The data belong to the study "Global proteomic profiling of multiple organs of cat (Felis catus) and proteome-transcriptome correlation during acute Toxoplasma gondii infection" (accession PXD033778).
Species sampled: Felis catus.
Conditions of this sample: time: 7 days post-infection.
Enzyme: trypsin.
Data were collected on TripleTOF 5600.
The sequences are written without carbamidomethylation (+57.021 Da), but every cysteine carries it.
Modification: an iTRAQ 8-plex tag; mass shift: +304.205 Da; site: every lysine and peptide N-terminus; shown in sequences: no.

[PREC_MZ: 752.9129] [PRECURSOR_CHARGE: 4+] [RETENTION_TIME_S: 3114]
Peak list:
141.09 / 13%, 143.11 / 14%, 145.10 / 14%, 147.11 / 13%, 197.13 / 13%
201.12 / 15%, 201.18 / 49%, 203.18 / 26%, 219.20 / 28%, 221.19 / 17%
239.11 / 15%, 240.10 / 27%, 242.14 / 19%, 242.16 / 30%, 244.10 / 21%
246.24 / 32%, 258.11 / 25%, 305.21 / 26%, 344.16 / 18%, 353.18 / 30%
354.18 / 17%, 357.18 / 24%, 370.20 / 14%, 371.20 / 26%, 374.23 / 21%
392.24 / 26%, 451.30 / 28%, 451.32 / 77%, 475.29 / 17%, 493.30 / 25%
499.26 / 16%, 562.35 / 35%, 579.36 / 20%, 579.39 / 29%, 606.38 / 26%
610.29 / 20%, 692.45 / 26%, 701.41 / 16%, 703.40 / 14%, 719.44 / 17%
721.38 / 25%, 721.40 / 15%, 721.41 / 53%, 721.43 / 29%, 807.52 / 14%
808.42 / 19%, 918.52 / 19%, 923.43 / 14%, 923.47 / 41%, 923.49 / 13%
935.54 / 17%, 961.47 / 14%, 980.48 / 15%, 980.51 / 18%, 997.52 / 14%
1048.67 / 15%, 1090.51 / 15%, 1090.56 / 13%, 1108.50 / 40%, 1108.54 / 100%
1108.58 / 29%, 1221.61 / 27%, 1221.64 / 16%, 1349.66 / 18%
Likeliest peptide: STLDSDGQIQQLQEILQDLQK - 99%
Molecular formula: C115[13C]14H218N34[15N]2O45 | Monoisotopic mass: 3007.6287 Da | Backbone bonds with an ion: 12 of 20 | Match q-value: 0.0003 | From protein: Retinoic acid induced 14 (RAI14, A0ABI7Y6W0) | Location: 429-449 | Species: Felis catus | Observed mass: 3007.622 Da | Order not shown by the fragments: T2-L3, Q11-L16, Q17-D18, L19-Q20
Assignments: b8 (1108.54); y1 (451.32); b4 (721.41); b6 (923.47); y2-NH3 (562.35); y3 (692.45); whole tag (305.21); b1 (392.24); b3 (606.38); y5-NH3 (918.52); b5 (808.42); b10 (1349.66); b2-H2O (475.29); y5 (935.54); y9-NH3^2 (701.41); b9 (1221.64); b7 (980.48); b8-H2O (1090.51); b4-H2O (703.40)